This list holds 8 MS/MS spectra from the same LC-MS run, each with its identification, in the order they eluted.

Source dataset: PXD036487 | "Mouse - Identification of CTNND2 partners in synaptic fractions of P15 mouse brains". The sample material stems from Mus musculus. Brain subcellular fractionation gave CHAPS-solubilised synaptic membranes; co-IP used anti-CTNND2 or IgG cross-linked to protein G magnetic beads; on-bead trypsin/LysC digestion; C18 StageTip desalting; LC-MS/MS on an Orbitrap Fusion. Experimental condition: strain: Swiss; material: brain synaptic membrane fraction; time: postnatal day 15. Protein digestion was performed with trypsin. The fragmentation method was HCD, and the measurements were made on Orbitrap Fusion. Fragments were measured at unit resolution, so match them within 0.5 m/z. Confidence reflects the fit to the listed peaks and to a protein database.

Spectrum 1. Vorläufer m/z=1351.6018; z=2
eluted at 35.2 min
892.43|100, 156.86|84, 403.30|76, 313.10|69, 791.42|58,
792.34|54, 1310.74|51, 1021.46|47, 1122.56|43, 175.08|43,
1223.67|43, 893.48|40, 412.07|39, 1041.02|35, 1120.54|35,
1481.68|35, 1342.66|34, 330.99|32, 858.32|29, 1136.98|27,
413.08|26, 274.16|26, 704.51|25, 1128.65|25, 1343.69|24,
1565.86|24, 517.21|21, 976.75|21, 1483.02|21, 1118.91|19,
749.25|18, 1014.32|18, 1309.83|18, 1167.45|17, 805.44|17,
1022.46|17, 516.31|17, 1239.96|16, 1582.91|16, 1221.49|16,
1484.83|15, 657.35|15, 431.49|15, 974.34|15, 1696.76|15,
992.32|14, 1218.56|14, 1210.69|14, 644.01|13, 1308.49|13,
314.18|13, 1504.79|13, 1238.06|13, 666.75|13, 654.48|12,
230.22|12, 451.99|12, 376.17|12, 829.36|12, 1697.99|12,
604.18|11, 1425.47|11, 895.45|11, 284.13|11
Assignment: NDTVSSNSSNNTGNSTTETSSTLEVR
Estimated confidence: confident
Elemental formula: C103H172N34O51; Precursor error: -0.7 ppm; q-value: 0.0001; Neutral mass: 2701.189 Da; Order not shown by the fragments: N1-D2, N7-S8, S9-N10, G13-N14, E18-T19, S21-T22
Annotated peaks: {"175.08": "y1", "230.22": "b2", "274.16": "y2", "313.10": "b3-H2O", "330.99": "b3", "403.30": "y3", "412.07": "b4-H2O", "516.31": "y4", "517.21": "b5", "604.18": "b6", "704.51": "y6", "791.42": "y7", "805.44": "b8", "892.43": "y8 or b9", "1021.46": "y9", "1022.46": "y9 M+1", "1120.54": "b11", "1122.56": "y10", "1136.98": "y22++", "1221.49": "b12", "1223.67": "y11", "1310.74": "y12", "1342.66": "p-H2O++", "1481.68": "y14", "1582.91": "y15", "1696.76": "y16"}

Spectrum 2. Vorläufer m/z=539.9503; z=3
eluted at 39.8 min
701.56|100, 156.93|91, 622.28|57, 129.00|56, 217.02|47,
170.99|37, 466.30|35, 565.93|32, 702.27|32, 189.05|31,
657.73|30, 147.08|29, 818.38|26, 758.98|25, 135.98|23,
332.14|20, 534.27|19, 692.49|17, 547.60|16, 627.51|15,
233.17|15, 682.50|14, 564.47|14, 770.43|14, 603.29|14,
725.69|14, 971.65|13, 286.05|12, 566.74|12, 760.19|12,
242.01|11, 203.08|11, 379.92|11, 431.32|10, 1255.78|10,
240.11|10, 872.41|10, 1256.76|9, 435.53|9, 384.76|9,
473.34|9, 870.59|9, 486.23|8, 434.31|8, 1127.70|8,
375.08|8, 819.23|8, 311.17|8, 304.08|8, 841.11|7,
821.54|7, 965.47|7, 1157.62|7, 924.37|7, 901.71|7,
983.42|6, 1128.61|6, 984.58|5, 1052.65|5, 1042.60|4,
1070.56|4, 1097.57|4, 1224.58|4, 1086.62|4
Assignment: TDSAINRINVCVGQK
Estimated confidence: confident
Elemental formula: C66H116N22O23S; Precursor error: -0.8 ppm; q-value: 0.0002; Neutral mass: 1616.829 Da; Order not shown by the fragments: N6-R7, I8-V10, G13-Q14
Annotated peaks: {"129.00": "y1-H2O", "147.08": "y1", "189.05": "a2", "217.02": "b2", "286.05": "b3-H2O", "304.08": "b3", "332.14": "y3", "375.08": "b4", "379.92": "b7++", "431.32": "y4", "534.27": "y5", "565.93": "y10++", "622.28": "y11++", "657.73": "y12++", "692.49": "y13-H2O++", "701.56": "y13++", "758.98": "y14++"}

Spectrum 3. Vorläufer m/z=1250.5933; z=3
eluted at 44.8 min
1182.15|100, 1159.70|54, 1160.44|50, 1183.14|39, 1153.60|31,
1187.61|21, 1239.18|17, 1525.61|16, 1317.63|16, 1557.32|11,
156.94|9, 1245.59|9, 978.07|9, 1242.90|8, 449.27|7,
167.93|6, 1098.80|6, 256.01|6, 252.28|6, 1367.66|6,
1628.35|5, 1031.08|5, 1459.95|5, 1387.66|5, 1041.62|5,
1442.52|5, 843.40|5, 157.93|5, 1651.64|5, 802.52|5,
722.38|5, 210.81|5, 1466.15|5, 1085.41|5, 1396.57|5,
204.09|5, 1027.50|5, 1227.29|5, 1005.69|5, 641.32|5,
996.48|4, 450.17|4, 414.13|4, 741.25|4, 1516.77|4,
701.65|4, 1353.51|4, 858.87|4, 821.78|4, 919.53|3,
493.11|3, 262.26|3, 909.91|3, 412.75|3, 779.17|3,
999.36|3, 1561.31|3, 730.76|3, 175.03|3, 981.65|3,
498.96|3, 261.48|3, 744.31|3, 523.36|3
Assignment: ATTPASTANSDVSAIPPDTPSKEDNEGFVKGTDTSNK
Estimated confidence: probable
Elemental formula: C156H249N43O64; Precursor error: +0.8 ppm; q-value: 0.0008; Neutral mass: 3748.758 Da; Order not shown by the fragments: A1-T3, P4-A8, N9-V12, S13-I15, P16-D18, T19-D24, N25-E26, G27-K30, G31-D33, T34-K37
Annotated peaks: {"449.27": "y4", "722.38": "y7", "999.36": "b11-H2O", "1027.50": "y19++", "1153.60": "y11", "1159.70": "y34+++", "1182.15": "y22++", "1187.61": "y35-H2O+++ or y35-NH3+++", "1317.63": "y25++", "1387.66": "b15", "1396.57": "y13", "1525.61": "y29++"}

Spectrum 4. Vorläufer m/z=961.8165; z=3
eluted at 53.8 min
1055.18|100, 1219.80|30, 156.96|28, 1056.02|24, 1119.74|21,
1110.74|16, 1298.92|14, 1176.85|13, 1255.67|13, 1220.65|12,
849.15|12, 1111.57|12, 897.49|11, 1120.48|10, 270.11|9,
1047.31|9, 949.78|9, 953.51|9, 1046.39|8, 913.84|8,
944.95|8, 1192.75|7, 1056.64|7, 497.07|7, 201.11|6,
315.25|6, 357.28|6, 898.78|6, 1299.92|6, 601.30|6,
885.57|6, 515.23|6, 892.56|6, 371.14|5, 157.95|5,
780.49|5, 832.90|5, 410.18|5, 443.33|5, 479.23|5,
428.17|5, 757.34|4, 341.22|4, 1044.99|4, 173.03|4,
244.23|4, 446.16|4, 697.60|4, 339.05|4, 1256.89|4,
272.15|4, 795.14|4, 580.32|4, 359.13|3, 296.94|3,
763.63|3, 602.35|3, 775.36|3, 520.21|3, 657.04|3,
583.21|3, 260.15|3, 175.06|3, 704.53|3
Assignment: SSLSASLEPDSLGLGSANSSQDSLHKAPK
Estimated confidence: probable
Elemental formula: C120H199N35O47; Precursor error: +0.7 ppm; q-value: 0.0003; Neutral mass: 2882.428 Da; Order not shown by the fragments: S4-A5, S6-L7, P9-L12, G13-D22, S23-L24, P28-K29
Annotated peaks: {"156.96": "b2-H2O", "175.06": "b2", "244.23": "y2", "260.15": "a3", "270.11": "b3-H2O", "315.25": "y3", "428.17": "b5-H2O", "443.33": "y4", "446.16": "b5", "515.23": "b6-H2O", "580.32": "y5", "757.34": "b8-H2O", "775.36": "b8", "780.49": "y7", "849.15": "y17++", "1055.18": "y21++", "1110.74": "y10 or y22-H2O++", "1119.74": "y22++", "1219.80": "y24++", "1298.92": "y26++"}

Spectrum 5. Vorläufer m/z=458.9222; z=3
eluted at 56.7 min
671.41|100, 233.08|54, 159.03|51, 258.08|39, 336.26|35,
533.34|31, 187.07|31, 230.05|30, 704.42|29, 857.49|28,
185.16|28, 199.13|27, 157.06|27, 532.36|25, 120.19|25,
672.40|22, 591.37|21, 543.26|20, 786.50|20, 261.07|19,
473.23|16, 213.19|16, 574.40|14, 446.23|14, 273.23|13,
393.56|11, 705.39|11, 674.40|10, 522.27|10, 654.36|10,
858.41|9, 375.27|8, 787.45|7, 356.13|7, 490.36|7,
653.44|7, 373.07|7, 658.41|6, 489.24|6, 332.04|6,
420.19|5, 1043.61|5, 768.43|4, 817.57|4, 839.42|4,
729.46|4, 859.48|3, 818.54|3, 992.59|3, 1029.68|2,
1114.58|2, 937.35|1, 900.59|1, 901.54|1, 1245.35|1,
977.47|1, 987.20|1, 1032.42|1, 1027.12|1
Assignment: LFAWADPTGIRK
Estimated confidence: confident
Elemental formula: C65H99N17O16; Precursor error: -0.6 ppm; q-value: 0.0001; Neutral mass: 1373.745 Da; Order not shown by the fragments: L1-F2, G9-K12
Annotated peaks: {"120.19": "immonium F", "159.03": "immonium W", "233.08": "a2", "261.07": "b2", "332.04": "b3", "336.26": "y6++", "393.56": "y7++", "420.19": "y8-H2O++", "473.23": "y4", "490.36": "a4", "522.27": "y9++", "574.40": "y5", "653.44": "y6-H2O", "654.36": "y6-NH3", "671.41": "y6", "672.40": "y6 M+1", "704.42": "b6", "705.39": "b6 M+1", "768.43": "y7-H2O", "786.50": "y7", "787.45": "y7 M+1", "839.42": "y8-H2O", "857.49": "y8", "858.41": "y8 M+1", "1043.61": "y9", "1114.58": "y10"}

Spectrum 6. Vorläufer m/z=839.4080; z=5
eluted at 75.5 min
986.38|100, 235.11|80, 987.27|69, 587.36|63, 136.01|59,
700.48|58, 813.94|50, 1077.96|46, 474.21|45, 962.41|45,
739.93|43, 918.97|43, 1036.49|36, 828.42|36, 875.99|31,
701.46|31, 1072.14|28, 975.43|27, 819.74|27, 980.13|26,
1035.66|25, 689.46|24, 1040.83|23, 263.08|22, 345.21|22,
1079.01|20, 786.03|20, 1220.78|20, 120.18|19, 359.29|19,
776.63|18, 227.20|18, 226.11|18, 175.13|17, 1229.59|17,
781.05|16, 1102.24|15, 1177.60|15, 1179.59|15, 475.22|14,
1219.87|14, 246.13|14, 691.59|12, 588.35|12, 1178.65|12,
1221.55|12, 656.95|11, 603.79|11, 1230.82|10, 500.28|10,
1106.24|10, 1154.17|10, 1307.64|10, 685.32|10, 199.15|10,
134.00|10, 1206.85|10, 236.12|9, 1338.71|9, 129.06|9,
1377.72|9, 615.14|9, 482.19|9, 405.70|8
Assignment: YVPQQDALEDRIMEFHHSHVGQTPAESDFQLLEVAR
Estimated confidence: probable
Elemental formula: C184H278N52O59S; Precursor error: -0.9 ppm; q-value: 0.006; Neutral mass: 4192.004 Da; Order not shown by the fragments: Y1-V2, P3-F15, H16-P24, A25-E26, S27-D28
Annotated peaks: {"136.01": "immonium Y", "175.13": "y1", "235.11": "a2", "246.13": "y2", "263.08": "b2", "345.21": "y3", "474.21": "y4", "475.22": "y4 M+1", "587.36": "y5", "588.35": "y5 M+1", "689.46": "y12++ or y19-H2O+++", "700.48": "y6", "701.46": "y6 M+1", "828.42": "y7", "975.43": "y8", "1177.60": "y10", "1178.65": "y10 M+1", "1179.59": "y21++", "1377.72": "y12"}

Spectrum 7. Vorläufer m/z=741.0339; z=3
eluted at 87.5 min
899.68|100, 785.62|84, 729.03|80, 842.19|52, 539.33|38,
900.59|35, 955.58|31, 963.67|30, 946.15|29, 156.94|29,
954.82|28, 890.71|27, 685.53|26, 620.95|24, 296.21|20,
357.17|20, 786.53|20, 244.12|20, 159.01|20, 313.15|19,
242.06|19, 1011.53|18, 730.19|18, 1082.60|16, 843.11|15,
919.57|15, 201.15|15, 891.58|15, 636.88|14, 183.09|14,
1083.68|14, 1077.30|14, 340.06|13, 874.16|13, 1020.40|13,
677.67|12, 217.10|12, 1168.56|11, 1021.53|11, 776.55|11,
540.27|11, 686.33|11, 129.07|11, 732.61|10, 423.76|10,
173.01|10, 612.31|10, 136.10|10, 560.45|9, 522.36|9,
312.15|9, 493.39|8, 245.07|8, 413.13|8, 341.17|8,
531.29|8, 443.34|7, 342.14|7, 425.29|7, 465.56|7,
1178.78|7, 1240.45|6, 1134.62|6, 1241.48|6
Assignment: [-17.0265]-QALQDLLSEYMNNTGRKEK
Estimated confidence: confident
Elemental formula: C94H153N27O33S; Precursor error: -2.1 ppm; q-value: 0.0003; Neutral mass: 2220.080 Da; Order not shown by the fragments: Q1-A2, Y10-G15, R16-K19
Annotated peaks: {"129.07": "y1-H2O", "136.10": "immonium Y", "183.09": "b2", "296.21": "b3", "539.33": "b5 or y9++", "560.45": "y4", "620.95": "y10++", "685.53": "y11++", "729.03": "y12++", "776.55": "y13-H2O++", "785.62": "y13++", "842.19": "y14++", "890.71": "y15-H2O++", "899.68": "y15++", "963.67": "y16++", "1020.40": "y17++", "1240.45": "y10", "1241.48": "y10 M+1"}

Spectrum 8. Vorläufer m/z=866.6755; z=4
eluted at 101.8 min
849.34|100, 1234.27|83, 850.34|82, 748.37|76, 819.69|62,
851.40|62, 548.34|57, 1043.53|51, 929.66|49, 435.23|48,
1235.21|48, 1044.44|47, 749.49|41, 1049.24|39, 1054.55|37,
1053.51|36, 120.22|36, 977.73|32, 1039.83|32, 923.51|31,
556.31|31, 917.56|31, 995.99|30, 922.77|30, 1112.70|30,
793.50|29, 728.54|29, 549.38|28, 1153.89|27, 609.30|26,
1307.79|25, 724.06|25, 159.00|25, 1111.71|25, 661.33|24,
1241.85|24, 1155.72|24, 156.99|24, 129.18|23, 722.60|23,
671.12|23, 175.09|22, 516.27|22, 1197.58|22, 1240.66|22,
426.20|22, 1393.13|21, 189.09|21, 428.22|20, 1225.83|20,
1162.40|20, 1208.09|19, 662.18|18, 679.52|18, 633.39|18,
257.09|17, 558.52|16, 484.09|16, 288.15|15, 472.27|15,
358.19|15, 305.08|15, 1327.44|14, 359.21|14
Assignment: TSM[+15.9949]GGTQQQFVEGVRMEEIVEGCTGALHILAR
Estimated confidence: probable
Also possible: TSMGGTQQQFVEGVRM[+15.9949]EEIVEGCTGALHILAR (unlikely)
Elemental formula: C145H239N43O49S3; Precursor error: +1.0 ppm; Neutral mass: 3462.673 Da; Order not shown by the fragments: T1-S2, G4-Q7, Q8-G13, V14-V20, C23-T24, I29-A31
Annotated peaks, taking the likeliest candidate: {"120.22": "immonium F", "175.09": "y1", "189.09": "b2", "472.27": "y4", "556.31": "y11++", "609.30": "y5", "679.52": "b7", "722.60": "y6", "793.50": "y7", "1043.53": "y29+++", "1049.24": "y19++", "1054.55": "y10", "1111.71": "y11", "1112.70": "b20++", "1240.66": "y12", "1307.79": "b24++", "1327.44": "b25-H2O++ or b25-NH3++", "1393.13": "y25++"}